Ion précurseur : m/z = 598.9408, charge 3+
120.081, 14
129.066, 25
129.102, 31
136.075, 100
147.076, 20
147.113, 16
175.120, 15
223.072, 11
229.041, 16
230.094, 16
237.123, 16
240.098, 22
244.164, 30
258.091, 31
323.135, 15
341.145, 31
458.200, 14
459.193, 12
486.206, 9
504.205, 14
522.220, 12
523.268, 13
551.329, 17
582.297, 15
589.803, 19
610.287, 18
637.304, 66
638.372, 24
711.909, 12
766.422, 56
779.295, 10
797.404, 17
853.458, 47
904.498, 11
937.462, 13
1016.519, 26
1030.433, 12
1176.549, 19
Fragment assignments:
- y1, 147.113
- y2, 244.164
- y5, 551.329
- y8, 766.422
- y9, 853.458
- y10, 1016.519
- y11, 1176.549
- y12 2+, 637.304
- b4, 522.220
- b6, 779.295
- y1-H2O, 129.102
- b2-H2O, 240.098
- b3-H2O, 341.145
- b4-H2O, 504.205
- internal-GA, 129.066
- internal-PC(cam)-CO, 230.094
- internal-PC(cam), 258.091
- Imm-Y, 136.075
Peptide call: EQTYPC(cam)YSGASGLHPK
Certainty: high
Modifications: carbamidomethylation on C6 | Precursor mass error: -2.1 ppm | Intensity explained: 66% | Bond coverage: 8 of 15 | Protein: Transcription factor HIVEP2 (HIVEP2, P31629)

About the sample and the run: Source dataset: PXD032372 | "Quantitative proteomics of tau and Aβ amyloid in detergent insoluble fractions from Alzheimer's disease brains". The sample was sourced from Homo sapiens. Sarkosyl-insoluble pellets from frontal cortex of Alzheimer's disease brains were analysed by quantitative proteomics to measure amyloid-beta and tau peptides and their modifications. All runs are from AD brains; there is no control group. Recorded for this sample: material: frontal cortex; clinical group: Alzheimer's disease. Enzyme: trypsin. Instrument = Orbitrap Eclipse; fragmentation = HCD.